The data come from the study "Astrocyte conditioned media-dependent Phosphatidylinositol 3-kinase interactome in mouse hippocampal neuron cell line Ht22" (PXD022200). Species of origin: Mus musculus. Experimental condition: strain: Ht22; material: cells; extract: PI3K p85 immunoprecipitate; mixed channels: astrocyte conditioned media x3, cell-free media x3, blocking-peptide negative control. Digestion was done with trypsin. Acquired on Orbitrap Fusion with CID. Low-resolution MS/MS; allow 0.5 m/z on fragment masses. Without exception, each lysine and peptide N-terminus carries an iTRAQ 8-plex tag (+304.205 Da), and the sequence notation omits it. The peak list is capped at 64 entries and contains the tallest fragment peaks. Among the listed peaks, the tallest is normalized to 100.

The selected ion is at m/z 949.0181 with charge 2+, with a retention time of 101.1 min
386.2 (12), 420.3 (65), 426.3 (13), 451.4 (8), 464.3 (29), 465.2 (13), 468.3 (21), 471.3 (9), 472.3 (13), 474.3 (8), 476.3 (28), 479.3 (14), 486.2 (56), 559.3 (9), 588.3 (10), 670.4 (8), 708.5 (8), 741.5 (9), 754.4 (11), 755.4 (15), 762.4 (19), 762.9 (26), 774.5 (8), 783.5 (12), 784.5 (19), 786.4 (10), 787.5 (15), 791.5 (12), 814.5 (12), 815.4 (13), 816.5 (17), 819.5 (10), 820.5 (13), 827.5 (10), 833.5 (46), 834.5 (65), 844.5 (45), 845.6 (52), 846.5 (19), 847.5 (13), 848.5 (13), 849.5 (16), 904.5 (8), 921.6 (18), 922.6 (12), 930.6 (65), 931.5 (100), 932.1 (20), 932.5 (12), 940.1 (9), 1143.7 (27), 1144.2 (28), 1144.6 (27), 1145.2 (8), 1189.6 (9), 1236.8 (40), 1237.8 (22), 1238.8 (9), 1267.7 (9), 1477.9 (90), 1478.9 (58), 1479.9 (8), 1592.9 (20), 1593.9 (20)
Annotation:
m/z 420.3: b(1)
m/z 451.4: y(1)
m/z 708.5: y(3)
m/z 819.5: y(4)-18
m/z 820.5: y(4)-17
m/z 921.6: y(5)-17
m/z 922.6: y(5)-17+i
m/z 940.1: parent-18(2+)
m/z 1189.6: b(8)
m/z 1267.7: y(8)
m/z 1477.9: y(10)
m/z 1478.9: y(10)+i
Likeliest peptide: DPLSEITEQEK (90%)
PTMs: only the fixed ones
Formula: C68[13C]14H137N19[15N]2O29
Calculated mass: 1896.0301 Da
Mass error: -4.5 ppm
Cleavages seen: 4 of 10
Source protein: Phosphatidylinositol 4,5-bisphosphate 3-kinase catalytic subunit alpha isoform (Pik3ca, P42337)
Location: 538-548
Species: Mus musculus
Observed mass: 1896.022 Da